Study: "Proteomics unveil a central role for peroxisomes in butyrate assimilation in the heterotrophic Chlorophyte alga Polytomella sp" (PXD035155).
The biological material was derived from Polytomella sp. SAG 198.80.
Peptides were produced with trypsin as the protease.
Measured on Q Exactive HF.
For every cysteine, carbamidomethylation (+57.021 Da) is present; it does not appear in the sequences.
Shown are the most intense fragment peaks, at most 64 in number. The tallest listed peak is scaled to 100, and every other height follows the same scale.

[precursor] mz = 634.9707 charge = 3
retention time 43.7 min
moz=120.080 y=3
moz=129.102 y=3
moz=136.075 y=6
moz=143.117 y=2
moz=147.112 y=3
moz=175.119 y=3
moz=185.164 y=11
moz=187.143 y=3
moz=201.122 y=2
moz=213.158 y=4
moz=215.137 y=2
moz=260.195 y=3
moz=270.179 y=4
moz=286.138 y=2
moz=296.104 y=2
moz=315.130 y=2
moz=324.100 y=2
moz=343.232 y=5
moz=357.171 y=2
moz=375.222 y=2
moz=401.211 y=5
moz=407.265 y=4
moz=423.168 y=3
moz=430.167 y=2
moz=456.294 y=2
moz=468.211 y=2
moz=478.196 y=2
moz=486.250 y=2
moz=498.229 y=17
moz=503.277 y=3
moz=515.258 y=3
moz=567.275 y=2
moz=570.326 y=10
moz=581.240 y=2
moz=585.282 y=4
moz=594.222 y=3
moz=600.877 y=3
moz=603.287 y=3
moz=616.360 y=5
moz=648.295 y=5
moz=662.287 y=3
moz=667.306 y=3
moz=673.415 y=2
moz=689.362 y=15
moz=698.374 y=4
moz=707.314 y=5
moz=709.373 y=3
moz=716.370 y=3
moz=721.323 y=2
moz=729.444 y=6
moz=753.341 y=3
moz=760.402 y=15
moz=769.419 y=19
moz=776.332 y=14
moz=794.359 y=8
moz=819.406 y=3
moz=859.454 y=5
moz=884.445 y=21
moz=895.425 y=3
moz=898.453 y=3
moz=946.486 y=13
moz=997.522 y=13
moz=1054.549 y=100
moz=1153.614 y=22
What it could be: {"CYVGNLSYSVAWQDLK": 0.99}
Molecular formula: C86H127N21O26S
Theoretical neutral mass: 1901.8982 Da
Mass error: -4.2 ppm
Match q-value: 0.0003
Neutral mass: 1901.890 Da
Order not shown by the fragments: C1-Y2, G4-N5
Annotated peaks:
| m/z | ion |
|---|---|
| 129.102 | y1-H2O |
| 136.075 | immonium Y |
| 147.112 | y1 |
| 260.195 | y2 |
| 296.104 | a2 |
| 324.100 | b2 |
| 375.222 | y3 |
| 423.168 | b3 |
| 430.167 | internal WQD |
| 486.250 | y4-NH3 |
| 503.277 | y4 |
| 594.222 | b5 |
| 689.362 | y5 |
| 707.314 | b6 |
| 760.402 | y6 |
| 776.332 | b7-H2O |
| 794.359 | b7 |
| 859.454 | y7 |
| 946.486 | y8 |